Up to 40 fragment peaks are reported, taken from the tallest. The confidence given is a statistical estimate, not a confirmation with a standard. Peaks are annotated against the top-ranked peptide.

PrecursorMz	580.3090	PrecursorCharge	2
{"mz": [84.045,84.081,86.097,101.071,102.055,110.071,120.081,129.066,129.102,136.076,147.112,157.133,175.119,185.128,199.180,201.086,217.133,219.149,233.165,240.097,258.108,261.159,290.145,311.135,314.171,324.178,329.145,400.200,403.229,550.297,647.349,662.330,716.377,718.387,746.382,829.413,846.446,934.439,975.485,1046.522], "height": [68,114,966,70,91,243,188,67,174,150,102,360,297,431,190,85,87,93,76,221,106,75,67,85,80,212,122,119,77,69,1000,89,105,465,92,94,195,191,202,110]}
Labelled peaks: 647.349 -> y5 | 86.097 -> L/I immonium | 718.387 -> y6 | 185.128 -> b2 | 157.133 -> a2 | 175.119 -> y1 | 240.097 -> internal EQ-H2O | 324.178 -> y5++ | 975.485 -> y8 | 846.446 -> y7 | 120.081 -> F immonium | 329.145 -> internal AEQ | 1046.522 -> y9 | 258.108 -> internal EQ | 829.413 -> y7-NH3 | 102.055 -> E immonium | 311.135 -> internal AEQ-H2O | 201.086 -> internal AE | 314.171 -> b3 | 403.229 -> y3 | 233.165 -> internal FL-CO | 261.159 -> internal FL | 101.071 -> Q immonium | 550.297 -> y4 | 84.045 -> E-H2O immonium | 290.145 -> y2
Shortlist: {"LAEQAPFLDR": "99%"}
Mods: none
Elemental formula: C52H82N14O16
Precursor error: +0.1 ppm
Matched intensity: 76%
Precursor neutral mass: 1158.603 Da
Order taken from the database: none

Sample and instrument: Sampled organism(s): Maribacter sp. MAR_2009_72. Sample conditions: strain: MAR_2009_72 (DSM 29384); material: cells; medium: HaHa_100V with 0.3 g/L casamino acids; treatment: galactose; dose: 2 g/L; time: harvest at OD600 0.25. Enzymatic digestion was performed using trypsin. MS2 spectra: HCD, acquired on Q Exactive HF.